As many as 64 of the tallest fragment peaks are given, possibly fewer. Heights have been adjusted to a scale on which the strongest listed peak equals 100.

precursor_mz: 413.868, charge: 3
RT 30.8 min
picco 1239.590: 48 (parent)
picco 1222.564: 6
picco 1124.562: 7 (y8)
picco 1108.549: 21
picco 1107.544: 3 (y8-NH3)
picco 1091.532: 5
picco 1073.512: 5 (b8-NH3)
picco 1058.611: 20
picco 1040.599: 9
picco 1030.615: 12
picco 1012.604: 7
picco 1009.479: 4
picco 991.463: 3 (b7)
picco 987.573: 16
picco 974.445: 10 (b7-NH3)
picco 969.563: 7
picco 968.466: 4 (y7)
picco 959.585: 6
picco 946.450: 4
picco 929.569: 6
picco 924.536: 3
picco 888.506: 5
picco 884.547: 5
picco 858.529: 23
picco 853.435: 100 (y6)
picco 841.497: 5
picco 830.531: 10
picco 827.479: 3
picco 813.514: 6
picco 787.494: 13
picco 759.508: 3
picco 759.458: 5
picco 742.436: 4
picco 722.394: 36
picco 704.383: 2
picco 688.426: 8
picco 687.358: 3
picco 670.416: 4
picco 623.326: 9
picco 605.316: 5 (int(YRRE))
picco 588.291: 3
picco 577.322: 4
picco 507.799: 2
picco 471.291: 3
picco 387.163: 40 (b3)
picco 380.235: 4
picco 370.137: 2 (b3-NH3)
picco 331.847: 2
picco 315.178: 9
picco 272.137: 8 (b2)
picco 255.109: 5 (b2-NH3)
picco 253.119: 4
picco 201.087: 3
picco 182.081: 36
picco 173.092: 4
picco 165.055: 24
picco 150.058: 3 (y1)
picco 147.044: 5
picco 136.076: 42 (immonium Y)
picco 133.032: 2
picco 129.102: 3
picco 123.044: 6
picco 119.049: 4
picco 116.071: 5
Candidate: DRDYRREVM (prob. 0.99)
Modifications: none
Chemical formula: C50H82N18O17S
Protein match: WW domain-containing adapter protein with coiled-coil (WAC, Q9BTA9)
Taxon: Homo sapiens
Neutral mass: 1238.582 Da
Apparently also in the isolation window: RKFKQVAEAY/3 at m/z 413.90, with 182.081 y1; 253.119 y2; 688.426 b5; 787.494 b6; 858.529 b7; 987.573 b8; 1058.611 b9

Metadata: Taxon: Homo sapiens. Recorded for this sample: material: primary tumor tissue (colon); clinical group: colorectal adenocarcinoma; extract: HLA class I peptides (W6/32 immunoprecipitation). The peptides under study were measured in the absence of a protease digestion step. Acquisition instrument: Orbitrap Ascend.